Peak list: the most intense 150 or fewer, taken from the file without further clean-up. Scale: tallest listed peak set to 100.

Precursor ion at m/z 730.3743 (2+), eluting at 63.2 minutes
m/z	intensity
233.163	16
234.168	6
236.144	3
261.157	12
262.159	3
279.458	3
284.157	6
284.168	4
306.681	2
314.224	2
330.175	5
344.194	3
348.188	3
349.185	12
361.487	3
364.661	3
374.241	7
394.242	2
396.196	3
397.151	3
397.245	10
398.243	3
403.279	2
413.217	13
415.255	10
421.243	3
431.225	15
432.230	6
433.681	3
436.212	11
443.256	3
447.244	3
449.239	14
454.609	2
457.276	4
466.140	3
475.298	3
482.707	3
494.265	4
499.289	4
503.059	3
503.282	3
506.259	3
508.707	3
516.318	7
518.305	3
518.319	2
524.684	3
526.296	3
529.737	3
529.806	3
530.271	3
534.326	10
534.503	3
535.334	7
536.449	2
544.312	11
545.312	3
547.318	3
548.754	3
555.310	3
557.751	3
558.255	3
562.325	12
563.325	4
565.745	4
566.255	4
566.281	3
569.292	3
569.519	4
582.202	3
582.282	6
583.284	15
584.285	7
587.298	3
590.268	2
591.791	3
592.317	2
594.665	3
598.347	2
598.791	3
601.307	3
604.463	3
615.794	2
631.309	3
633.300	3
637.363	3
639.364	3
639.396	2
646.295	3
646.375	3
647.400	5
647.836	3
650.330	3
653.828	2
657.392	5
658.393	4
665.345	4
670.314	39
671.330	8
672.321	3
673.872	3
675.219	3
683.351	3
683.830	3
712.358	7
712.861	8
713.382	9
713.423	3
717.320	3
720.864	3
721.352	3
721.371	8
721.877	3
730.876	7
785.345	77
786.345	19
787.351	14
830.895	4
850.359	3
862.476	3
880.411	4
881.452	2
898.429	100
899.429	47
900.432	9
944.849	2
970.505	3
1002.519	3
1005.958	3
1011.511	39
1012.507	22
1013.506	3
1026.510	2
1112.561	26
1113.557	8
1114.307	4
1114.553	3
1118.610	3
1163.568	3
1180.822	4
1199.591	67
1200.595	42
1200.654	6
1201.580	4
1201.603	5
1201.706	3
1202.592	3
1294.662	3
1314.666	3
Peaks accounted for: {"349.185": "y3", "436.212": "y4", "583.284": "y5", "670.314": "y6", "785.345": "y7", "898.429": "y8", "1011.511": "y9", "506.259": "y9²⁺", "1112.561": "y10", "1199.591": "y11", "261.157": "b2", "348.188": "b3", "449.239": "b4", "562.325": "b5", "566.255": "y5-NH3", "880.411": "y8-H2O", "591.791": "y11-NH3²⁺", "1294.662": "y12-H2O", "647.836": "y12-H2O²⁺", "431.225": "b4-H2O", "544.312": "b5-H2O", "657.392": "b6-H2O", "233.163": "a2", "421.243": "a4", "534.326": "a5", "721.371": "prec-H2O²⁺", "415.255": "LSTL internal", "234.168": "a2 iso1", "262.159": "b2 iso1", "432.230": "b4-H2O iso1", "535.334": "a5 iso1", "545.312": "b5-H2O iso1", "563.325": "b5 iso1", "584.285": "y5 iso1", "658.393": "b6-H2O iso1", "721.877": "prec-H2O²⁺ iso1", "786.345": "y7 iso1", "787.351": "y7 iso2", "899.429": "y8 iso1", "900.432": "y8 iso2", "1012.507": "y9 iso1", "1013.506": "y9 iso2", "1113.557": "y10 iso1", "1114.553": "y10 iso2", "1200.595": "y11 iso1", "1201.603": "y11 iso2"}
Plausible peptides: {"FLSTLLDSFSSSR": "99%"}
Monoisotopic mass: 1458.7355 Da; Error: -1.0 ppm; Observed mass: 1458.734 Da; Order taken from the database: F1-L2, S11-R13

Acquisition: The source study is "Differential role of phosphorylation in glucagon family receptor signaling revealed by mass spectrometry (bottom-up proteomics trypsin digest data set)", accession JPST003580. The sample originates from Homo sapiens. FreeStyle 293-F lysates; anti-FLAG (or streptavidin) enrichment on AssayMap Bravo; reduction, alkylation, trypsin/Lys-C digest; nanoElute C18 80 min gradient on timsTOF Pro, DDA-PASEF and DIA-PASEF; Mascot search and Skyline quantification. Conditions of this sample: strain: FreeStyle 293-F; material: cells; treatment: vehicle (DMSO); time: 10 min. The enzyme used for digestion was trypsin.